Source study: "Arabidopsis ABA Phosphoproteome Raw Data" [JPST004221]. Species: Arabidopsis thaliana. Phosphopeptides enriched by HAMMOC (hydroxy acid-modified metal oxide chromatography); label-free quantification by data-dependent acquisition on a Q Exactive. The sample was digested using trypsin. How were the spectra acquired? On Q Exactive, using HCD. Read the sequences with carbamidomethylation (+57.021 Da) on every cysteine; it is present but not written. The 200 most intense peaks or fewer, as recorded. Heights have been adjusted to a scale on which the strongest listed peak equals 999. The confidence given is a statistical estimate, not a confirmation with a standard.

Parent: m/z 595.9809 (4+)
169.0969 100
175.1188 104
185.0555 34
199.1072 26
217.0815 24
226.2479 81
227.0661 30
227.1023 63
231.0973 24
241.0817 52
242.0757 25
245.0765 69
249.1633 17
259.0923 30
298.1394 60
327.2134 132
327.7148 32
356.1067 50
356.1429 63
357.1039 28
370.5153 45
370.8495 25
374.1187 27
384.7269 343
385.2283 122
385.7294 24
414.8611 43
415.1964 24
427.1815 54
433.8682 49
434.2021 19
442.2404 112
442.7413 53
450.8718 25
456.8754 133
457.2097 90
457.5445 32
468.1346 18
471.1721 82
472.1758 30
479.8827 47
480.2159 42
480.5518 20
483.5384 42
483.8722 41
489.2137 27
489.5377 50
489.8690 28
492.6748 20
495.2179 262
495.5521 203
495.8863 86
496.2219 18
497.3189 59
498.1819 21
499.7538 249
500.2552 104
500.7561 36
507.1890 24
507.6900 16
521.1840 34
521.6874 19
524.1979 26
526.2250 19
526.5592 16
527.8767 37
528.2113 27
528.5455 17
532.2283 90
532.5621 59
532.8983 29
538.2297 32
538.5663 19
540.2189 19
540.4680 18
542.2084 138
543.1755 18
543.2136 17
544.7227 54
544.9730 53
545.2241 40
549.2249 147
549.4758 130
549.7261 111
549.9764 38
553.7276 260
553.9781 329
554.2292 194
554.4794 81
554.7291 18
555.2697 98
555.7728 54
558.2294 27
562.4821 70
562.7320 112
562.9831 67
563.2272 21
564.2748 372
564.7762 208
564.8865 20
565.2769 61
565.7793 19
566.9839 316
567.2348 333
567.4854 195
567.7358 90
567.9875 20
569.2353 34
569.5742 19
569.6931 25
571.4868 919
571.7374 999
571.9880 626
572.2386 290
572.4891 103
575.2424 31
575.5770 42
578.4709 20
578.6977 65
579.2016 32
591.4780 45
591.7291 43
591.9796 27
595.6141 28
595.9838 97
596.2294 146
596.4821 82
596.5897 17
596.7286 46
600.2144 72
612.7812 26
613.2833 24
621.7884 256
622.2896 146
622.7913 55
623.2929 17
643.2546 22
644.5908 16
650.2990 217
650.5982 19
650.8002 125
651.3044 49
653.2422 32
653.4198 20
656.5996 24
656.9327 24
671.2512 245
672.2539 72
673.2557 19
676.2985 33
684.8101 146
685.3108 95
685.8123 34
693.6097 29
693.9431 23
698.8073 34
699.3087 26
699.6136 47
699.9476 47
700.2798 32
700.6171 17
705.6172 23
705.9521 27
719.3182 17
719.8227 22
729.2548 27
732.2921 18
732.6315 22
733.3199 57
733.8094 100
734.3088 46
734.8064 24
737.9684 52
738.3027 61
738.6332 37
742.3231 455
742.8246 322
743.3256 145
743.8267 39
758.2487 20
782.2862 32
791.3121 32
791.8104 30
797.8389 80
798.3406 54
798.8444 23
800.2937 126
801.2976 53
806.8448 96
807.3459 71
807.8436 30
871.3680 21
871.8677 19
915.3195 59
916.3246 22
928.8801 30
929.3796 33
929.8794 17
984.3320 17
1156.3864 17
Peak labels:
mz,ion
175.12,y1
497.32,y4
249.16,y4++
653.42,y5
327.21,y5++
384.73,y6++
442.24,y7++
499.75,y8++
564.27,y9++
621.79,y10++
414.86,y10+++
650.30,y11++
433.87,y11+++
489.54,y12+++
791.31,y13++
527.88,y13+++
169.10,b2
298.14,b3
427.18,b4
542.21,b5
671.25,b6
800.29,b7
915.32,b8
555.27,y9-H2O++
612.78,y10-H2O++
684.81,y12-H3PO4++
742.32,y13-H3PO4++
806.84,y14-H3PO4++
871.37,y15-H3PO4++
928.88,y16-H3PO4++
524.20,b5-H2O
653.24,b6-H2O
782.29,b7-H2O
1156.39,b11-H3PO4
643.25,a6
571.49,prec-H3PO4++++
591.48,prec-H2O++++
591.73,prec-NH3++++
595.98,prec++++
199.11,internal PE-CO
217.08,internal ED-CO
227.07,internal ED-H2O
227.10,internal PE
231.10,internal EE-CO
241.08,internal EE-H2O
245.08,internal ED
259.09,internal EE
356.11,internal EED-H2O
356.14,internal PEE
374.12,internal EED
471.17,internal PEED
600.21,internal PEEDE
729.25,internal PEEDEE
327.71,y5++ isotope
385.23,y6++ isotope
385.73,y6++ 2nd isotope
415.20,y10+++ isotope
434.20,y11+++ isotope
442.74,y7++ isotope
472.18,internal PEED isotope
489.87,y12+++ isotope
500.26,y8++ isotope
500.76,y8++ 2nd isotope
528.21,y13+++ isotope
528.55,y13+++ 2nd isotope
543.21,b5 isotope
555.77,y9-H2O++ isotope
564.78,y9++ isotope
565.28,y9++ 2nd isotope
565.78,y9++ 3rd isotope
571.74,prec-H3PO4++++ isotope
571.99,prec-H3PO4++++ 2nd isotope
572.24,prec-H3PO4++++ 3rd isotope
591.98,prec-NH3++++ isotope
596.23,prec++++ isotope
596.48,prec++++ 2nd isotope
596.73,prec++++ 3rd isotope
613.28,y10-H2O++ isotope
622.29,y10++ isotope
622.79,y10++ 2nd isotope
623.29,y10++ 3rd isotope
650.80,y11++ isotope
651.30,y11++ 2nd isotope
672.25,b6 isotope
673.26,b6 2nd isotope
685.31,y12-H3PO4++ isotope
685.81,y12-H3PO4++ 2nd isotope
742.82,y13-H3PO4++ isotope
743.33,y13-H3PO4++ 2nd isotope
743.83,y13-H3PO4++ 3rd isotope
791.81,y13++ isotope
801.30,b7 isotope
807.35,y14-H3PO4++ isotope
807.84,y14-H3PO4++ 2nd isotope
871.87,y15-H3PO4++ isotope
916.32,b8 isotope
929.38,y16-H3PO4++ isotope
929.88,y16-H3PO4++ 2nd isotope
ID: APEEDEEDS[+79.9663]GDEDDDRPPKR
P(correct): 0.95
Elemental formula: C90H138N27O47P | Monoisotopic mass: 2379.8976 Da | Mass error: -1.3 ppm | Bonds covered: 16 of 19 | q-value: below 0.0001 | Neutral mass: 2379.894 Da | Order not shown by the fragments: A1-P2, P17-K19